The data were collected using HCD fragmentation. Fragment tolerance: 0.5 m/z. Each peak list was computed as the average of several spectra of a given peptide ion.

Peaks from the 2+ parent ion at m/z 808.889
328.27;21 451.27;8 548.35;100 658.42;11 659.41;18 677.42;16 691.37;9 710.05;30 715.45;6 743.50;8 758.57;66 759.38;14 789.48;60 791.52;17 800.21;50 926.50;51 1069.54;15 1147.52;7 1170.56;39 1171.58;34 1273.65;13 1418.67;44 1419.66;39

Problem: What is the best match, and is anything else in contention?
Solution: TPFTDEHLQPFER (99%)

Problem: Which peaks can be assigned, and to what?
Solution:
ion	m/z
y(4)	548.35
y(12)^2+	758.57
y(6)	789.48
y(7)	926.50
prec-H2O^2+	800.21
y(11)	1418.67
y(11) 13C	1419.66
y(9)	1170.56
y(9) 13C	1171.58
y(11)^2+	710.05
b(3)-H2O	328.27
y(5)-NH3	659.41
b(9)	1069.54
y(5)-H2O	658.42
b(6)	691.37
y(3)	451.27

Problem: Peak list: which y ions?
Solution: y3, y4, y6, y7, y9, y11 and y12.